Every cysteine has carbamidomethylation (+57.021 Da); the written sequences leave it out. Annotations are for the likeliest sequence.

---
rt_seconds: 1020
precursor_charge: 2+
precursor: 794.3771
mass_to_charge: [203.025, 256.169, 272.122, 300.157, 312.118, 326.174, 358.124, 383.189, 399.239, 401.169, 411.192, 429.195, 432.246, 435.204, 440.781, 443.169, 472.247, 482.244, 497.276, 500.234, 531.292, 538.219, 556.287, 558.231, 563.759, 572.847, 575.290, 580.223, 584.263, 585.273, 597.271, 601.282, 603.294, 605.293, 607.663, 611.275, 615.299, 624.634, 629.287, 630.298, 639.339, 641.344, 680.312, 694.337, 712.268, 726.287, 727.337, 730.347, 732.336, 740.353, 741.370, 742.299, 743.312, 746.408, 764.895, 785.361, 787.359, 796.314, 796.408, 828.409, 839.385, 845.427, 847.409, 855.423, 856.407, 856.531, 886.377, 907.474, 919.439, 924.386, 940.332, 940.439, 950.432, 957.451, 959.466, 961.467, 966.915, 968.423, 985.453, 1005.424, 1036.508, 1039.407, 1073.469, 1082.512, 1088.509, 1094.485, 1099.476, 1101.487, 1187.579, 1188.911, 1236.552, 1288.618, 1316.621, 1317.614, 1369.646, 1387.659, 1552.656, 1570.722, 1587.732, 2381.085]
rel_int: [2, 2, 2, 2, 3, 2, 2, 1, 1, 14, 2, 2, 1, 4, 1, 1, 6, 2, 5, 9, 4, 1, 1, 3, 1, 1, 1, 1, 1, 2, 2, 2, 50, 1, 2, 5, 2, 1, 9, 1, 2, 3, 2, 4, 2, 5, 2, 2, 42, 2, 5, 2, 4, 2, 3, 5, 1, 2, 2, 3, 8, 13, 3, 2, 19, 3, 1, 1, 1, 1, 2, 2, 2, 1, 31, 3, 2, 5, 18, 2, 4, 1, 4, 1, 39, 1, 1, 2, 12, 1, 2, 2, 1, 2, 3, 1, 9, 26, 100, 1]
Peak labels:
- y4, 435.204
- y6 +PA, 603.294
- y7 +E, 732.336
- y8 +L, 845.427
- y9 +N, 959.466
- y10 +E, 1088.509
- y11 +V, 1187.579
- y12 +E, 1316.621
- y13 +A, 1387.659
- y13++, 694.337
- b3 +AEA, 272.122
- b4 +E, 401.169
- b5 +V, 500.234
- b6 +E, 629.287
- b8 +NL, 856.407
- b9 +E, 985.453
- b10 +P, 1082.512
- y13-H2O, 1369.646
- b6-H2O, 611.275
- b8-NH3, 839.385
- b9-NH3, 968.423
- a6, 601.282
- a8, 828.409
- a9, 957.451
- precursor-H2O++, 785.361
- precursor, 1587.732
- int AEV, 300.157
Call: AEAEVENLEPACGAK - almost certain, 99%
Error: +9.4 ppm
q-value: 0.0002

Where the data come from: The sample derives from Phytophthora nicotianae. Experimental condition: material: zoospore flagella membrane fraction; time: zoospore stage; medium: V8 liquid medium, then 2% water agar for 7 days, zoospores released in water; extract: membrane-enriched (Mem-PER), SDS-PAGE gel band in-gel tryptic digest. Enzyme used for proteolysis: trypsin. The measurements were made on timsTOF Pro.